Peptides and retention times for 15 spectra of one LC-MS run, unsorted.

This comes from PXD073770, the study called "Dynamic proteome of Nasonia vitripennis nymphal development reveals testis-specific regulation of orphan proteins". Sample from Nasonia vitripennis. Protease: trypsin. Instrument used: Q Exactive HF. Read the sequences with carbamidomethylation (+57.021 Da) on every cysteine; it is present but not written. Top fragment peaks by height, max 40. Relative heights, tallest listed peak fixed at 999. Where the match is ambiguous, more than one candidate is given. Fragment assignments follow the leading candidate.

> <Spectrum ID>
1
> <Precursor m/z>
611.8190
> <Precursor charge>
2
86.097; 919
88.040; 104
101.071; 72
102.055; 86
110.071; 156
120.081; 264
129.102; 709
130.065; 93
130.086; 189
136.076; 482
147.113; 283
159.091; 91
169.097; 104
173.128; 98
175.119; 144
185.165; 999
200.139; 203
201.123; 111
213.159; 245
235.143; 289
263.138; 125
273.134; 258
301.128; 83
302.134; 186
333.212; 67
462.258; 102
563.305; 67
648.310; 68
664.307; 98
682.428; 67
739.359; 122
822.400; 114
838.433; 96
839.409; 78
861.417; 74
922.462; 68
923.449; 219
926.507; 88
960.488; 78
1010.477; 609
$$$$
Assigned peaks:
147.113,y1
333.212,y3
462.258,y4
739.359,y6
838.433,y7
1010.477,y9
213.159,b2
129.102,y1-H2O
130.086,y1-NH3
185.165,a2
86.097,immonium L/I
88.040,immonium D
102.055,immonium E
136.076,immonium Y
Proposed peptides:
1) LVGDVNYESVK [confident]
RT (min): 42.1

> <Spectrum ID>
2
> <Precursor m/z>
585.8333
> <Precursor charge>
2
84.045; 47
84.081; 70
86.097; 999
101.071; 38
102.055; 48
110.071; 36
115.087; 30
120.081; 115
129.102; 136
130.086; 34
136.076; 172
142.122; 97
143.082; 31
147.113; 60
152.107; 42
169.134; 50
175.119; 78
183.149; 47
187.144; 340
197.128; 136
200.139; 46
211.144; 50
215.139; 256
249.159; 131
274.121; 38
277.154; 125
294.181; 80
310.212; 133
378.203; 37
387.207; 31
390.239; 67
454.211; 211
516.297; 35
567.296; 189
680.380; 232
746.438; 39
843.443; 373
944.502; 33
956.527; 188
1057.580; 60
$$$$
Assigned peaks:
147.113,y1
294.181,y2
454.211,y3
567.296,y4
680.380,y5
843.443,y6
956.527,y7
1057.580,y8
215.139,b2
129.102,y1-H2O
130.086,y1-NH3
277.154,y2-NH3
197.128,b2-H2O
310.212,b3-H2O
187.144,a2
274.121,internal LC
378.203,internal TIY
387.207,internal LLC
390.239,internal IYL
84.081,immonium K-NH3
86.097,immonium L/I
120.081,immonium F
136.076,immonium Y
Proposed peptides:
1) LTIYLLCFK [confident]
RT (min): 83.3

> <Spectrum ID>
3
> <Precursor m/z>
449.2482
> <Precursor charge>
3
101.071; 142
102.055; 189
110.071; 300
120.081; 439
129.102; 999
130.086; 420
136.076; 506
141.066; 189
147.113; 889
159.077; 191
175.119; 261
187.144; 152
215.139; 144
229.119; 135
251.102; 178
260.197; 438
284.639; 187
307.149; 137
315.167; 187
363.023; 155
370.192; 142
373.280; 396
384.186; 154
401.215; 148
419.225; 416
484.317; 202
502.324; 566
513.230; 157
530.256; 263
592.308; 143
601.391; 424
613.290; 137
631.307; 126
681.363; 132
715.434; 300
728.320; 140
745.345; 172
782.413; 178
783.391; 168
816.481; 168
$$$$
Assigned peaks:
147.113,y1
260.197,y2
373.280,y3
187.144,y3^2
502.324,y4
601.391,y5
715.434,y6
816.481,y7
315.167,b3
530.256,b5
631.307,b6
745.345,b7
129.102,y1-H2O
130.086,y1-NH3
484.317,y4-H2O
384.186,b4-H2O
513.230,b5-NH3
613.290,b6-H2O
307.149,b6-H2O^2
728.320,b7-NH3
229.119,internal VE
101.071,immonium Q
102.055,immonium E
Proposed peptides:
1) KGESQTNVEILK [confident]
RT (min): 26.7

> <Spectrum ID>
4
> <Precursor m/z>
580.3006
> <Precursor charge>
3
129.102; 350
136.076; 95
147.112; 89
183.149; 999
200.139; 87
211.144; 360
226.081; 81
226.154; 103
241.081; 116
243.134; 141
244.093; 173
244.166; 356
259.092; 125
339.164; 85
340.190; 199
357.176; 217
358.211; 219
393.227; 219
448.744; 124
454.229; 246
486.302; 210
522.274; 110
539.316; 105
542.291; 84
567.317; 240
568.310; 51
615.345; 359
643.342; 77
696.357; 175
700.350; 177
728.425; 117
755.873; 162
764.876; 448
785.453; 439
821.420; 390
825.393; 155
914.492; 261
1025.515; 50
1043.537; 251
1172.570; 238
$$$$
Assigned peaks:
147.112,y1
244.166,y2
358.211,y3
486.302,y4
615.345,y5
728.425,y6
785.453,y7
393.227,y7^2
914.492,y8
1043.537,y9
522.274,y9^2
1172.570,y10
643.342,y11^2
700.350,y12^2
764.876,y13^2
821.420,y14^2
211.144,b2
340.190,b3
454.229,b4
567.317,b5
696.357,b6
825.393,b7
129.102,y1-H2O
226.154,y2-H2O
448.744,y8-H2O^2
1025.515,y9-H2O
755.873,y13-H2O^2
183.149,a2
539.316,a5
226.081,internal EN-H2O
241.081,internal EE-H2O
243.134,internal LE
244.093,internal EN
259.092,internal EE
339.164,internal LEN-H2O
357.176,internal LEN
Proposed peptides:
1) PLENLEEEGLEKNPK [confident]
RT (min): 40.6

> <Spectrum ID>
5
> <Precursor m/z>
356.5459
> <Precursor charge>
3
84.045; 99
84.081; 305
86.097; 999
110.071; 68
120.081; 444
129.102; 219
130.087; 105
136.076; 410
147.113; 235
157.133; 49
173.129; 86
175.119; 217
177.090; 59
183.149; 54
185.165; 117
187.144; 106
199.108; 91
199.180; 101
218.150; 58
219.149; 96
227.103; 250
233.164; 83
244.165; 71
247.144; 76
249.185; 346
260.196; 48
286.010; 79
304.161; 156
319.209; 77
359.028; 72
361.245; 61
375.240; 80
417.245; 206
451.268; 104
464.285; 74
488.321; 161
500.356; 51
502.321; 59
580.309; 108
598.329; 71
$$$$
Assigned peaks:
175.119,y1
304.161,y2
417.245,y3
580.309,y4
375.240,b3
488.321,b4
219.149,internal FV-CO
247.144,internal FV
84.045,immonium E-H2O
84.081,immonium K-NH3
86.097,immonium L/I
120.081,immonium F
136.076,immonium Y
Proposed peptides:
1) KFVIYIER [confident]
RT (min): 47.5

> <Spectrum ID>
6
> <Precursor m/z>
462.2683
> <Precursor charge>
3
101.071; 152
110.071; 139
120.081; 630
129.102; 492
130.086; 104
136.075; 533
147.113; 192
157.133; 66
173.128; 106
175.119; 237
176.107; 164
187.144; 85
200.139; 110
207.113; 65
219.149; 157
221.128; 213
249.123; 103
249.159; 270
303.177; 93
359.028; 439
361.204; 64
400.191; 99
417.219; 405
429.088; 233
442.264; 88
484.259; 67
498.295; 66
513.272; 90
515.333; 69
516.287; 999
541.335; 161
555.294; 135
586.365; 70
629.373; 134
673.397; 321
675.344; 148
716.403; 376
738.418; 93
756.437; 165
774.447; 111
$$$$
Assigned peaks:
175.119,y1
303.177,y2
417.219,y3
516.287,y4
629.373,y5
716.403,y6
200.139,b2
442.264,b4
541.335,b5
400.191,y3-NH3
738.418,b7-H2O
101.071,immonium Q
Proposed peptides:
1) AKELVQSIVNQR [confident]
RT (min): 36.8

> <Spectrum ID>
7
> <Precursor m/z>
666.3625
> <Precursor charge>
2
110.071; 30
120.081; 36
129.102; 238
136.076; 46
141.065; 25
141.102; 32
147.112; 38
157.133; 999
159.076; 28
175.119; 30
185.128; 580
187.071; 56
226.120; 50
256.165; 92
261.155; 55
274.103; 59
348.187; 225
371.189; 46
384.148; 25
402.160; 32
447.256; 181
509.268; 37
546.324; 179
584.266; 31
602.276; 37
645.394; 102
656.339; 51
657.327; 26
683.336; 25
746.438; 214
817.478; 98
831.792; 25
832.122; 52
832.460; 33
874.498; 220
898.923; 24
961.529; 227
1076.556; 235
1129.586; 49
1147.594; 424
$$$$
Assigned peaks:
147.112,y1
261.155,y3
348.187,y4
447.256,y5
546.324,y6
645.394,y7
746.438,y8
817.478,y9
874.498,y10
961.529,y11
1076.556,y12
1147.594,y13
185.128,b2
256.165,b3
371.189,b4
129.102,y1-H2O
1129.586,y13-H2O
157.133,a2
159.076,internal AD-CO
187.071,internal AD
274.103,internal ADS
Proposed peptides:
1) AIADSGATVVVSGGK [confident]
RT (min): 38.3

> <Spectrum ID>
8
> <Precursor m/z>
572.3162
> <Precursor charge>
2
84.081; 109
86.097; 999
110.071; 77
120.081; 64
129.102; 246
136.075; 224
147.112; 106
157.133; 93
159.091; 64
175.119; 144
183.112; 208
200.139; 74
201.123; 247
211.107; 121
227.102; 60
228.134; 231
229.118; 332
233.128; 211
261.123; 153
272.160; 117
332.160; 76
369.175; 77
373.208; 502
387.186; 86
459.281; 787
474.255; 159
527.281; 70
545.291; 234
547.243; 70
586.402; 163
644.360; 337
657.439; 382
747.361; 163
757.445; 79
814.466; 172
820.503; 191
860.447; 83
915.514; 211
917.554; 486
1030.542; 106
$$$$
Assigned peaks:
147.112,y1
373.208,y3
474.255,y4
545.291,y5
644.360,y6
757.445,y7
814.466,y8
915.514,y9
1030.542,y10
229.118,b2
387.186,b4
129.102,y1-H2O
527.281,y5-H2O
211.107,b2-H2O
369.175,b4-H2O
201.123,a2
227.102,internal PE
272.160,internal TGL
84.081,immonium K-NH3
86.097,immonium L/I
Proposed peptides:
1) LDTGLVATPEK [confident]
Another precursor seems to contribute: LNPYAAVLKR/2 at m/z 572.84, with y1 175.119, b2 228.134, y5 586.402, y6 657.439, y7 820.503, y8 917.554
RT (min): 42.5

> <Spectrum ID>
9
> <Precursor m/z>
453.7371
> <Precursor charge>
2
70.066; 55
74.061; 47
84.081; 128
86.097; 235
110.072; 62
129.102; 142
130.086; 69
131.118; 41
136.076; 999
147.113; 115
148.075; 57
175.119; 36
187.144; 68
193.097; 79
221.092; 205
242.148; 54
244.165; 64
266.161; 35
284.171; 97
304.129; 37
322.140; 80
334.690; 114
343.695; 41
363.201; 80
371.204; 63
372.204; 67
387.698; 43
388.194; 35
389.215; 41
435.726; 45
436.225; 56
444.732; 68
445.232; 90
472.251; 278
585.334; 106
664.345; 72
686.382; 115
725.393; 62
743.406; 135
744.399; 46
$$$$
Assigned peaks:
147.113,y1
284.171,y2
371.204,y3
472.251,y4
585.334,y5
686.382,y6
343.695,y6^2
743.406,y7
372.204,y7^2
221.092,b2
322.140,b3
129.102,y1-H2O
130.086,y1-NH3
266.161,y2-H2O
334.690,y6-H2O^2
725.393,y7-H2O
363.201,y7-H2O^2
304.129,b3-H2O
193.097,a2
444.732,prec-H2O^2
74.061,immonium T
84.081,immonium K-NH3
86.097,immonium L/I
110.072,immonium H
136.076,immonium Y
Proposed peptides:
1) YGTITSHK [confident]
RT (min): 10.5

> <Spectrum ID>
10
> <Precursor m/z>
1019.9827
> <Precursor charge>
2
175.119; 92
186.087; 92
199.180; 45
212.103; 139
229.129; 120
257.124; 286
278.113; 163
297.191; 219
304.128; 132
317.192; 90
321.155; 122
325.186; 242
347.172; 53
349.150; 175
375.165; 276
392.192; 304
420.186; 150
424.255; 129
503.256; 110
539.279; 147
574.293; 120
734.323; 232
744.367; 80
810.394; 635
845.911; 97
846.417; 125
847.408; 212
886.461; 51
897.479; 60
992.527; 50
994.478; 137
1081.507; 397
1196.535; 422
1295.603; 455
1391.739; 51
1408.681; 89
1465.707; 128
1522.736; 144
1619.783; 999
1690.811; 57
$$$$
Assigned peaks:
175.119,y1
317.192,y3
503.256,y5
574.293,y6
734.323,y7
847.408,y8
994.478,y9
1081.507,y10
1196.535,y11
1295.603,y12
1408.681,y13
1522.736,y15
1619.783,y16
810.394,y16^2
1690.811,y17
845.911,y17^2
278.113,b3
349.150,b4
420.186,b5
744.367,b9
229.129,y2-NH3
321.155,a4
392.192,a5
186.087,internal GGA
212.103,internal PGG
257.124,internal GGAA
325.186,internal PGGI
424.255,internal PGGIV
539.279,internal PGGIVD
846.417,y17^2 M+1
Proposed peptides:
1) YGGAAPGGIVDSFLCAGEAAR [confident]
RT (min): 81.9

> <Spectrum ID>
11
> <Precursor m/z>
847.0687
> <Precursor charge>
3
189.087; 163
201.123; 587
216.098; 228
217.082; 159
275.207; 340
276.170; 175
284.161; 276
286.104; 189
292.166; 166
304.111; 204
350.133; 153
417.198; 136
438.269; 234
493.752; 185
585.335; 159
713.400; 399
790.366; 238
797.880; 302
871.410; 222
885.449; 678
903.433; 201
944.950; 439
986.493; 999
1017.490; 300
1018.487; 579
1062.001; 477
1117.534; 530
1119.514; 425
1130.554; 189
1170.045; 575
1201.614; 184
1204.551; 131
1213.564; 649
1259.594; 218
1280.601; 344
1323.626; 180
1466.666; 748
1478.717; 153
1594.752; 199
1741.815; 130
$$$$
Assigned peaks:
275.207,y2
438.269,y3
585.335,y4
713.400,y5
885.449,y7
986.493,y8
493.752,y8^2
1117.534,y9
1280.601,y10
1466.666,y12
1594.752,y13
797.880,y13^2
1741.815,y14
871.410,y14^2
944.950,y15^2
1018.487,y16^2
1062.001,y17^2
1119.514,y18^2
1170.045,y19^2
1213.564,y20^2
201.123,b2
417.198,b4
1130.554,b10
1259.594,b11
1204.551,y20-H2O^2
284.161,b3-H2O
189.087,internal ST
217.082,internal TD
276.170,internal FK
286.104,internal STD-H2O
292.166,internal YK
304.111,internal STD
350.133,internal DSF
Proposed peptides:
1) LSTDSFFFKGEYMTGDQFYKK [confident]
RT (min): 71.6

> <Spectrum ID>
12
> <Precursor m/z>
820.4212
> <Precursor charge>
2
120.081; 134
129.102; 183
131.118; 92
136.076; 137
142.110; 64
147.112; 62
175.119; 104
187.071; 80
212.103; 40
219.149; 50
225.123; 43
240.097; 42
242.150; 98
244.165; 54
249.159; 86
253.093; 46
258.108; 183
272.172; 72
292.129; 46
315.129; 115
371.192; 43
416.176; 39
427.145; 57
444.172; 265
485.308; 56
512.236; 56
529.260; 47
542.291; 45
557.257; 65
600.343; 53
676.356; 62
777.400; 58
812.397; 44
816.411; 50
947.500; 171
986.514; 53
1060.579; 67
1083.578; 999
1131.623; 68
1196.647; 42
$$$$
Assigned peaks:
175.119,y1
272.172,y2
600.343,y5
816.411,y7
986.514,y9
1083.578,y10
542.291,y10^2
1196.647,y11
187.071,b2
315.129,b3
444.172,b4
557.257,b5
427.145,b4-NH3
416.176,a4
529.260,a5
240.097,internal EQ-H2O
258.108,internal EQ
371.192,internal QEI
Proposed peptides:
1) GEQEIPGLTDTNIPR [confident]
RT (min): 61.9

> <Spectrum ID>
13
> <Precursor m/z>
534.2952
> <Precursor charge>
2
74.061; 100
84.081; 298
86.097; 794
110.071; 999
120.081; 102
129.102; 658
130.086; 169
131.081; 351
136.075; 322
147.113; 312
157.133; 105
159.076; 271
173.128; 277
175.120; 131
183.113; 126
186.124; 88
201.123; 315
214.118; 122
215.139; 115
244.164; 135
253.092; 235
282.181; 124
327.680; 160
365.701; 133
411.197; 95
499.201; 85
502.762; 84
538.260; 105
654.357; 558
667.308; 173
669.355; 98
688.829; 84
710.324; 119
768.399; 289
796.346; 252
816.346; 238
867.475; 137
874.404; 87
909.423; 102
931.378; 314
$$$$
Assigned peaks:
147.113,y1
244.164,y2
654.357,y6
327.680,y6^2
768.399,y7
867.475,y8
201.123,b2
129.102,y1-H2O
130.086,y1-NH3
183.113,b2-H2O
282.181,b3-H2O
173.128,a2
411.197,internal PANQ
74.061,immonium T
84.081,immonium K-NH3
Proposed peptides:
1) VTVNPANQPK [confident]
RT (min): 18.8

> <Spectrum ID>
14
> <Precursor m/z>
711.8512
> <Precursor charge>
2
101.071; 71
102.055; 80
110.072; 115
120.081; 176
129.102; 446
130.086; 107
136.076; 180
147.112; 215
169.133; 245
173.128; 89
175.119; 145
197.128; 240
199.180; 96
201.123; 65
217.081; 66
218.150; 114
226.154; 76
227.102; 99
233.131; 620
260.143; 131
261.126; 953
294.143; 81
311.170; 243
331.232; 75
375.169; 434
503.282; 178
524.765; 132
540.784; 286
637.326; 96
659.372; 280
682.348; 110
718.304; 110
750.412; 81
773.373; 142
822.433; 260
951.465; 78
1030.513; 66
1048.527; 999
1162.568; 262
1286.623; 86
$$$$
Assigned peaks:
147.112,y1
218.150,y2
331.232,y3
503.282,y5
659.372,y7
822.433,y8
951.465,y9
1048.527,y10
524.765,y10^2
1162.568,y11
261.126,b2
375.169,b3
129.102,y1-H2O
130.086,y1-NH3
201.123,y2-NH3
1030.513,y10-H2O
197.128,b2-CH4SO
311.170,b3-CH4SO
233.131,a2
227.102,internal PE
102.055,immonium E
136.076,immonium Y
Proposed peptides:
1) M[Oxidation]LNPEYGVGDIAK [confident]
RT (min): 52.4

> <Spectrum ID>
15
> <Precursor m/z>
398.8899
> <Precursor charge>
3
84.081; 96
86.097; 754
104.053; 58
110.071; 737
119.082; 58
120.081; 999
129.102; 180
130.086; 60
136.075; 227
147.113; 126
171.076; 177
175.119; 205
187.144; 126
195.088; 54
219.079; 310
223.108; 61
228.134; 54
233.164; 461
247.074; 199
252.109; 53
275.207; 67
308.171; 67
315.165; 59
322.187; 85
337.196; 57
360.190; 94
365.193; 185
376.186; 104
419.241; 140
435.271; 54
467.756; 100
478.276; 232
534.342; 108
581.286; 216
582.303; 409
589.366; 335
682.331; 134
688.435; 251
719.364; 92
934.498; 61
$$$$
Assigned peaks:
147.113,y1
275.207,y2
589.366,y5
688.435,y6
934.498,y8
467.756,y8^2
376.186,b3
129.102,y1-H2O
130.086,y1-NH3
233.164,a2
219.079,internal DM-CO
228.134,internal QV
247.074,internal DM
315.165,internal VSQ
84.081,immonium K-NH3
86.097,immonium L/I
104.053,immonium M
120.081,immonium F
Proposed peptides:
1) FIDMVSQVKK [confident]
RT (min): 40.8